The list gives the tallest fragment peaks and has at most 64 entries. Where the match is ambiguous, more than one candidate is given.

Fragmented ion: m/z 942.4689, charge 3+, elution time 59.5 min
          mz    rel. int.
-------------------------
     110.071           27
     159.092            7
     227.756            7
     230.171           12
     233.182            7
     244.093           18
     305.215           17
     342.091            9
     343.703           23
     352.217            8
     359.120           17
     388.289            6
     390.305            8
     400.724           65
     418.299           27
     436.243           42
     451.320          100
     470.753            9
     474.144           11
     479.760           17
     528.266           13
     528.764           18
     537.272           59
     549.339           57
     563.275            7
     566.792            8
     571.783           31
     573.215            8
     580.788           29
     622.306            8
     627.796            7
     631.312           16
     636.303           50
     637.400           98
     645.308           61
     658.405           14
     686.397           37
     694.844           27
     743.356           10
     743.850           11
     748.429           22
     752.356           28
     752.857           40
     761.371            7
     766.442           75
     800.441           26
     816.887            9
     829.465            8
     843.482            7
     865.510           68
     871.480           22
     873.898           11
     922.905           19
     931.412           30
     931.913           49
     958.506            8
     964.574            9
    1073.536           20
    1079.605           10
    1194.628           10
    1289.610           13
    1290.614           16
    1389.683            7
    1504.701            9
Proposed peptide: (+304.21)-LMHNASDSEVDQDDVVEWK(+304.21)
How sure: 99%
Alternative assignments: none
Precursor mass error: +0.5 ppm | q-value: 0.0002 | Protein match: Activity-dependent neuroprotector homeobox protein (ADNP, Q9H2P0) | Precursor neutral mass: 2824.385 Da | Residues whose order the peaks leave open: none
What each peak is: 451.320 y1; 637.400 y2; 766.442 y3; 865.510 y4; 964.574 y5; 1079.605 y6; 1194.628 y7; 418.299 b1; 549.339 b2; 686.397 b3; 343.703 b3²⁺; 800.441 b4; 400.724 b4²⁺; 871.480 b5; 436.243 b5²⁺; 958.506 b6; 479.760 b6²⁺; 1073.536 b7; 537.272 b7²⁺; 580.788 b8²⁺; 1289.610 b9; 645.308 b9²⁺; 694.844 b10²⁺; 752.356 b11²⁺; 873.898 b13²⁺; 931.412 b14²⁺; 748.429 y3-H2O; 470.753 b6-H2O²⁺; 528.266 b7-H2O²⁺; 528.764 b7-NH3²⁺; 571.783 b8-H2O²⁺; 636.303 b9-H2O²⁺; 743.356 b11-H2O²⁺; 743.850 b11-NH3²⁺; 922.905 b14-NH3²⁺; 390.305 a1; 658.405 a3; 843.482 a5; 244.093 internal DQ; 359.120 internal DQD; 474.144 internal DQDD; 110.071 immonium H; 159.092 immonium W; 305.215 intact tag; 752.857 b11²⁺ 13C; 931.913 b14²⁺ 13C; 1290.614 b9 13C

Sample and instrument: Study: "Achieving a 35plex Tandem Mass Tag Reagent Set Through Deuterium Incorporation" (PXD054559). This sample is of Homo sapiens origin. The study extends TMTpro isobaric tagging to a 35-plex set by adding deuterium-containing reporter variants, normalising non-deuterated and deuterated channels as separate sub-plexes joined by a bridge channel. The approach was applied to compare protein expression between human cell lines and to a cysteine chemoproteomics experiment for compounds binding Pin1 cysteine-113. Recorded for this sample: material: cells. Protease: trypsin. The data were collected using HCD fragmentation.